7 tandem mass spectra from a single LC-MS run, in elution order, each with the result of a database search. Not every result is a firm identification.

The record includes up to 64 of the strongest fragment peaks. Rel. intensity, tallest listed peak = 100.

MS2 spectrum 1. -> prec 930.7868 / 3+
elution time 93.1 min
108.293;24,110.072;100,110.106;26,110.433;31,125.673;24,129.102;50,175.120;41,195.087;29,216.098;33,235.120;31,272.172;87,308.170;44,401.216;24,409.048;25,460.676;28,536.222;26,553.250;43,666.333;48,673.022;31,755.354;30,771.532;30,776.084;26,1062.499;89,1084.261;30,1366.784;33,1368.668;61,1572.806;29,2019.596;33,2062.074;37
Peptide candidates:
- WATHGIPATYN[Deamidated]AHPHFSAQGKDEPR picked at isotope +1 (0.45)
- WATHGIPATYNAHPHFSAQGKDEPR picked at isotope +2 (0.40)
The 1 Da shift has two readings: isotope or deamidation.
From protein: Glutamine--fructose-6-phosphate aminotransferase [isomerizing] (glmS, Q7WE36)
Taxon: Bordetella bronchiseptica
Neutral mass: 2789.339 Da (M+1 peak)
Explained peaks for the first candidate:
110.072,immonium H
1062.499,y19++
272.172,y2
1368.668,y12
666.333,b6
308.170,int HGI
553.250,b5
175.120,y1
235.120,int HP
195.087,int HG
401.216,y3

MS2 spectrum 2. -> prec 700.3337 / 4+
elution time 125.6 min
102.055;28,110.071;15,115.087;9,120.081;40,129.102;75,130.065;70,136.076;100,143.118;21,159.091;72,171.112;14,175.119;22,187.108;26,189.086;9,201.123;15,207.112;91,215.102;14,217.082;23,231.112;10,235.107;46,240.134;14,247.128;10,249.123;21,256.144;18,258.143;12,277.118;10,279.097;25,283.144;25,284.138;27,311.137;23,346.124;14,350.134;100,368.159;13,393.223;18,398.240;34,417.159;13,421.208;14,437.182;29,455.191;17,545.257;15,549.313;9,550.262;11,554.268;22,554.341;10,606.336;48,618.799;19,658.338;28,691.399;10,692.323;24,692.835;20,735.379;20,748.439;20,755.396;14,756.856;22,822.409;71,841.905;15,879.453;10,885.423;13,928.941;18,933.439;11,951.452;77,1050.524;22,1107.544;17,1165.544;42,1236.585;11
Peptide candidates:
- IKSEEAPWSSGLEFEGGNMGHRPGPK picked at isotope +1 (0.90)
Molecular formula: C122H185N35O39S
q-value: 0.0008
From protein: Glutamine synthetase (glnA, A0ABR4RK06)
Taxon: Bordetella bronchiseptica
Neutral mass: 2797.306 Da (M+1 peak)
Explained peaks:
129.102,y1-H2O
159.091,immonium W
120.081,immonium F
398.240,y4
658.338,b6
102.055,immonium E
692.323,y13++
1050.524,y10
756.856,y14++
554.268,y11++
618.799,y12++
928.941,y18++
1107.544,y11
841.905,y16++
110.071,immonium H
755.396,b7
346.124,int SEE
240.134,int SGL-H2O
417.159,int SEEA
885.423,y17++
258.143,int SGL
1236.585,y12
554.341,y5
691.399,y6
879.453,y8

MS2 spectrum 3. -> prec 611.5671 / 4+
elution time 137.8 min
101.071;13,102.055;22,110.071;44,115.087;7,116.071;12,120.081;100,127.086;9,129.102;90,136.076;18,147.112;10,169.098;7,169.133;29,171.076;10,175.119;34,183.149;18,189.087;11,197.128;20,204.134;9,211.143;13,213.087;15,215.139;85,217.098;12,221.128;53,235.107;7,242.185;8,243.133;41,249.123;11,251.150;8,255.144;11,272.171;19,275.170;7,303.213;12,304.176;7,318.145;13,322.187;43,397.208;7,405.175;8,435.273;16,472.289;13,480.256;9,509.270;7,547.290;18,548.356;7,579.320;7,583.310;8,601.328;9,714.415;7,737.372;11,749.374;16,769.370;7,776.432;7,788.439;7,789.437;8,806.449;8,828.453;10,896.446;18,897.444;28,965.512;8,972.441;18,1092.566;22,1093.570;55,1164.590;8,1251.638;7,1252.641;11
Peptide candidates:
- ALHILNSGPPDVM[Oxidation]NHNLETVPR picked at isotope +3 (0.98)
Molecular formula: C105H170N32O33S
From protein: Lipoyl synthase (lipA, Q7WR00)
Taxon: Bordetella bronchiseptica
Neutral mass: 2442.239 Da (M+3 peak)
Explained peaks:
110.071,immonium H
322.187,b3
175.119,y1
102.055,immonium E
272.171,y2
435.273,b4
472.289,y4
255.144,y2-NH3
737.372,y13-CH4SO++
828.453,y7
601.328,y5
789.437,b8-H2O isotope
583.310,y5-H2O
965.512,y8
806.449,b8
304.176,b3-H2O
548.356,b5
788.439,b8-H2O
769.370,y13++
714.415,y6

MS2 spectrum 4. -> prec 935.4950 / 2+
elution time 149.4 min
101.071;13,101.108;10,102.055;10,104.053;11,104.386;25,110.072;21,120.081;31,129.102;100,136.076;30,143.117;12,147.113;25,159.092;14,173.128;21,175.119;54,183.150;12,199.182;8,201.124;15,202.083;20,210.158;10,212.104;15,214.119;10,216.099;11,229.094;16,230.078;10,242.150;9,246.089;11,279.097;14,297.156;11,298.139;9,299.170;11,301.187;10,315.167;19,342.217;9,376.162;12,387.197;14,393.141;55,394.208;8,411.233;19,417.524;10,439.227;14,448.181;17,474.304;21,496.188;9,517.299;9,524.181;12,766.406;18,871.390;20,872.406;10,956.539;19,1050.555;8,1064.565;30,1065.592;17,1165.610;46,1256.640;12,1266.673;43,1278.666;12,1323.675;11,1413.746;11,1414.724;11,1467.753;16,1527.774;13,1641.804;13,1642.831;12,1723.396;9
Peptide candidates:
- KVNNFTTGQIYESVLR picked at isotope +1 (0.99)
Molecular formula: C83H133N23O26
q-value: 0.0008
From protein: CTP synthase (pyrG, Q7WD72)
Taxon: Bordetella bronchiseptica
Neutral mass: 1868.975 Da (M+1 peak)
Explained peaks:
175.119,y1
1165.610,y10
1266.673,y11
120.081,immonium F
136.076,immonium Y
1064.565,y9
474.304,y4
766.406,y6
439.227,b4-NH3
1641.804,y14
101.071,immonium Q
1527.774,y13
376.162,int NNF
1413.746,y12
299.170,int GQI
210.158,b2-H2O
101.108,a1
102.055,immonium E
342.217,b3

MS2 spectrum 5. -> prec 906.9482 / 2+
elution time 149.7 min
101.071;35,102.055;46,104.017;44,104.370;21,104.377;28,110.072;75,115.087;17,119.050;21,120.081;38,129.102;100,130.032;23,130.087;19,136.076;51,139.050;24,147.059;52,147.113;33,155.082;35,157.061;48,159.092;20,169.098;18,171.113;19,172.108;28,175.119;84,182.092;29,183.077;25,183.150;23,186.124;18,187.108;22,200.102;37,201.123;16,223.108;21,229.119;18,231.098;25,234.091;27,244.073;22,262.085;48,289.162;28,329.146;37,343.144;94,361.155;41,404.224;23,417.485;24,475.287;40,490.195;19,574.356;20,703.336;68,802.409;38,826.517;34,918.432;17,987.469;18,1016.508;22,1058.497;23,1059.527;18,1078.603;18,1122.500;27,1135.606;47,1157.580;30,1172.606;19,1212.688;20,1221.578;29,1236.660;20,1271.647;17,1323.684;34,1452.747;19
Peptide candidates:
- C[Propionamide]SVESTGGSVFNVNTIK (0.75)
Neutral mass: 1811.882 Da
Explained peaks:
129.102,y1-H2O
343.144,b3-H2O
147.059,a1
262.085,b2
1135.606,y11
102.055,immonium E
361.155,b3
475.287,y4
120.081,immonium F
1323.684,y13
147.113,y1
234.091,a2
244.073,b2-H2O
1236.660,y12
574.356,y5
130.087,y1-NH3
1452.747,y14
490.195,b4
1078.603,y10

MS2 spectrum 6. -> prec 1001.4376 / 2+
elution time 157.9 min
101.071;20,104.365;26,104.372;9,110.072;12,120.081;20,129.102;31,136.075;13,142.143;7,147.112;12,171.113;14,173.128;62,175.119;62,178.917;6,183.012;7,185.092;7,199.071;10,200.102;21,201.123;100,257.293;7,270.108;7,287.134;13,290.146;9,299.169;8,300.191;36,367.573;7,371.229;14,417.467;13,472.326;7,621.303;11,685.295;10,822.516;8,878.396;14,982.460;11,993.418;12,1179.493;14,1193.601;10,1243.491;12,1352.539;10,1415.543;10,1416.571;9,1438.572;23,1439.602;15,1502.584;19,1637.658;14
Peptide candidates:
- SIVAQSGDWDQETM[Oxidation]FDR picked at isotope +1 (0.99)
Molecular formula: C84H125N23O32S
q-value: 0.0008
From protein: Enoyl-CoA hydratase/isomerase family protein (L490_3903, A0ABR4RAC5)
Taxon: Bordetella bronchiseptica
Neutral mass: 2000.861 Da (M+1 peak)
Explained peaks:
201.123,b2
175.119,y1
173.128,a2
300.191,b3
200.102,int AQ
101.071,immonium Q
120.081,immonium F
1502.584,y12
371.229,b4
171.113,int VA
878.396,y7-CH4SO
287.134,int AQS
1243.491,y9
621.303,y5-CH4SO
685.295,y5
1415.543,y11
290.146,y2
299.169,int VAQ

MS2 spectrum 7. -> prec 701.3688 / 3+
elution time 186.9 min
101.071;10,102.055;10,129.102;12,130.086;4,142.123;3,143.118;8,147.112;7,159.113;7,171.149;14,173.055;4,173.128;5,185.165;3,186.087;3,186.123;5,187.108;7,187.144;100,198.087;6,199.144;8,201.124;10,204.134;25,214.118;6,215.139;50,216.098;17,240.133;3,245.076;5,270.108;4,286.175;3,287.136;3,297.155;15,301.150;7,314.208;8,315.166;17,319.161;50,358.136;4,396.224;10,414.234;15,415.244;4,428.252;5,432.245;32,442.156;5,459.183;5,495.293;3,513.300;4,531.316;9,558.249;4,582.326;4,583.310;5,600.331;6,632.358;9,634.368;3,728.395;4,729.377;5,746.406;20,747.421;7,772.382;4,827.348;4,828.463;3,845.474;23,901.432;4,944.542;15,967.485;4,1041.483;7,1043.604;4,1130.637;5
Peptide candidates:
- TIVTNAGDEASVVVNTVLN[Deamidated]GK (0.99)
Molecular formula: C89H152N24O34
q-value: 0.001
From protein: Chaperonin GroEL (groEL, Q7WNS4)
Taxon: Bordetella bronchiseptica
Neutral mass: 2101.085 Da
Explained peaks:
187.144,a2
215.139,b2
319.161,y3
432.245,y4
204.134,y2
845.474,y8
746.406,y7
216.098,int TN
315.166,int VTN
297.155,int VTN-H2O
944.542,y9
414.234,y8-H2O++
171.149,int VV-CO
129.102,y1-H2O
102.055,immonium E
201.124,int VT
632.358,y6
531.316,y5
314.208,b3
199.144,int VV
187.108,y2-NH3
1041.483,b11-H2O
147.112,y1
301.150,y3-H2O
600.331,b6
214.118,int VN
198.087,int TN-H2O
729.377,y7-NH3
173.128,int VT-CO
428.252,int IVTN
1130.637,y11
583.310,b6-NH3
245.076,int DE
186.123,y2-H2O
901.432,b9
582.326,b6-H2O
513.300,y10-H2O++
772.382,b8
1043.604,y10
130.086,y1-NH3
173.055,int GD
358.136,int NAGD
728.395,y7-H2O
186.087,int NA
287.136,int TNA
286.175,int SVV

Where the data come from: The specimen is from Bordetella bronchiseptica. The sample: material: cells; medium: Stainer-Scholte medium. Proteolytic enzyme: trypsin. Analysis was carried out on Q Exactive.